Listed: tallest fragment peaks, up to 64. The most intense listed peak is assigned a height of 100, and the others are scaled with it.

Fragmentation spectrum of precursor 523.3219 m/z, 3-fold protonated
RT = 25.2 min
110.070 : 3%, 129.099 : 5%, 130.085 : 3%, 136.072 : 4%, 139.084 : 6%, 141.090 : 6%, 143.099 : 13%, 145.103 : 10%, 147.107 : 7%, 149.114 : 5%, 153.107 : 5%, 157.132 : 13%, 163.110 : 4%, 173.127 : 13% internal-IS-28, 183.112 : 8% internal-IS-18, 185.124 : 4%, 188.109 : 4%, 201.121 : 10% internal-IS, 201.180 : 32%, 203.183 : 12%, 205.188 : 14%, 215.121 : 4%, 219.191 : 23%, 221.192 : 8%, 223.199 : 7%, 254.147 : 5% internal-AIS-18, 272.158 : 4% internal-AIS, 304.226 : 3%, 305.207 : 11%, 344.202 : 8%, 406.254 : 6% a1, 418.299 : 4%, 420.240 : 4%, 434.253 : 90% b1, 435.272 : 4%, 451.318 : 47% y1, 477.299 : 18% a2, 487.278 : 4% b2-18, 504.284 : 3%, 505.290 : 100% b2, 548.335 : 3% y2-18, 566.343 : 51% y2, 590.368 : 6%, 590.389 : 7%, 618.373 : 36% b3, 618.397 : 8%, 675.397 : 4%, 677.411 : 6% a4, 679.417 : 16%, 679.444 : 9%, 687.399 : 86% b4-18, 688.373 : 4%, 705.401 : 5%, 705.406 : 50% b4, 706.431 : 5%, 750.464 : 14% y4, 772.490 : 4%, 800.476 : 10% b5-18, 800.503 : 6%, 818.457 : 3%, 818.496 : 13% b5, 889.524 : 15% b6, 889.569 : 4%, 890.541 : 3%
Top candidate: [iTRAQ8plex]-EAISLALDK[iTRAQ8plex] (confidence 0.99)
Modifications: an iTRAQ 8-plex tag on the N-terminus and an iTRAQ 8-plex tag on K9; Error: -0.2 ppm; Cleavages seen: 8 of 8; Precursor neutral mass: 1566.944 Da; Order not fixed by the main ion series: none

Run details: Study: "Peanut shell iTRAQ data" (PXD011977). The origin of the sample is Arachis hypogaea. Sample conditions: run type: fraction series; material: shell; extract: high-pH reversed-phase peptide fraction; itraq channels: mixed treatment conditions. enzyme=trypsin. Data acquired on TripleTOF 5600.